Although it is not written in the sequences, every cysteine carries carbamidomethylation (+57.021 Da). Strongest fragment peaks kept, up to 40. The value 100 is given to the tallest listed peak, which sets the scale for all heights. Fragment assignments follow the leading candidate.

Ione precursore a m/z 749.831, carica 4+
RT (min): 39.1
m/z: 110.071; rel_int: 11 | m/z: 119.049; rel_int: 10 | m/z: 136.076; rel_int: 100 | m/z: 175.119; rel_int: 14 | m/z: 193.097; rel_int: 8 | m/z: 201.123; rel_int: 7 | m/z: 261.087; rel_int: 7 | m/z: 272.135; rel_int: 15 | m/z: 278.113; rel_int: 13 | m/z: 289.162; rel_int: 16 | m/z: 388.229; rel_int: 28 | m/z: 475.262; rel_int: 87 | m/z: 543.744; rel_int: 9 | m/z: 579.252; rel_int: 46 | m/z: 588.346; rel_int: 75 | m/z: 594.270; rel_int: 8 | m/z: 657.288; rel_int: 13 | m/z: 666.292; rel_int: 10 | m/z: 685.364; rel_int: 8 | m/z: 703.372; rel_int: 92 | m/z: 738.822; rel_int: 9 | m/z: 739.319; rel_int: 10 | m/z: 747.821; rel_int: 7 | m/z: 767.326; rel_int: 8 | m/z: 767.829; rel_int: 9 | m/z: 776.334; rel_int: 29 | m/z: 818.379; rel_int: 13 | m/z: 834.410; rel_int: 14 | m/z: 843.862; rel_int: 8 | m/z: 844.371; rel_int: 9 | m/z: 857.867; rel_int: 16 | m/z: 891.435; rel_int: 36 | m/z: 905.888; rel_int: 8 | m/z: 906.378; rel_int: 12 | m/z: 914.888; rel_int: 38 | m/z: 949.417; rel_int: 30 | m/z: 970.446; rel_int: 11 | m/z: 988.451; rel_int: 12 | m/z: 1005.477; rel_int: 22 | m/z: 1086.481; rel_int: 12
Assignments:
imm. H 110.071
imm. Y 136.076
y1+ 175.119
int. LS 201.123
y2-NH3+ 272.135
int. YN 278.113
y2+ 289.162
y3+ 388.229
y4+ 475.262
b10++ 543.744
b5+ 579.252
y5+ 588.346
b11++ 594.270
b13-H2O++ 657.288
b13++ 666.292
y6-H2O+ 685.364
y6+ 703.372
b14-H2O++ 738.822
b14-H2O++ isotope 739.319
b14++ 747.821
b15-H2O++ 767.326
b15-NH3++ 767.829
b15++ 776.334
b8+ 818.379
y7+ 834.410
b16++ 857.867
y8+ 891.435
b17-H2O++ 905.888
b17-NH3++ 906.378
b17++ 914.888
b9+ 949.417
y9-NH3+ 988.451
y9+ 1005.477
b10+ 1086.481
ID: GSYRDPAAMHTGSYGYNYNGMDLSVNR
Est. probability: 0.99
Modifications: none | Formula: C127H186N38O43S2 | Bond coverage: 19 of 26 | Precursor neutral mass: 2995.295 Da | Residues whose order the peaks leave open: G1-D5, P6-A8, G12-S13

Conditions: Sample organism: Homo sapiens. Fragmentation mode: HCD.